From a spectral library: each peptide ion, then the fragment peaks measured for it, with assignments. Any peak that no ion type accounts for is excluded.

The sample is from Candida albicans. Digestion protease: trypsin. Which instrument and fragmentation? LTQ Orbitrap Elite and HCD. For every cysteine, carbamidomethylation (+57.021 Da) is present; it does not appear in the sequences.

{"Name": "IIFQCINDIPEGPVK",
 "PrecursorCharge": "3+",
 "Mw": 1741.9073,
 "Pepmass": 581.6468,
 "mz": [101.072, 120.082, 129.103, 130.087, 133.044, 147.114, 199.182, 227.177, 254.150, 284.125, 313.681, 343.236, 400.257, 436.167, 480.250, 503.195, 529.303, 626.354, 662.337],
 "intensity": [11, 76, 34, 10, 7, 21, 52, 30, 7, 9, 18, 16, 36, 10, 9, 13, 11, 100, 11],
 "annotation": ["Q immonium", "F immonium", "y1-H2O", "y1-NH3", "C(cam) immonium", "y1", "a2", "b2", "int(GPV)", "int(PEG)", "y6^2", "y3", "y4", "int(FQC)", "int(PEGPV)", "int(CIND)", "y5", "y6", "b5"]}
Est. probability: 0.99

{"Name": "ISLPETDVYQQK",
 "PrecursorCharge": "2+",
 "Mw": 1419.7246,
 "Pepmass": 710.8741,
 "mz": [101.072, 129.103, 130.087, 136.076, 147.114, 173.129, 183.114, 201.124, 257.163, 258.146, 275.173, 296.198, 443.178, 542.248, 545.265, 554.272, 566.298, 665.365, 881.443, 1010.485, 1107.537],
 "intensity": [26, 100, 36, 28, 49, 21, 24, 40, 22, 35, 21, 20, 23, 14, 16, 61, 27, 14, 32, 19, 72],
 "annotation": ["Q immonium", "y1-H2O", "y1-NH3", "Y immonium", "y1", "a2", "b2-H2O", "b2", "y2-H2O", "y2-NH3", "y2", "b3-H2O", "int(PETD)", "int(PETDV)", "y9-H2O^2", "y9^2", "y4", "y5", "y7", "y8", "y9"]}
Est. probability: 0.99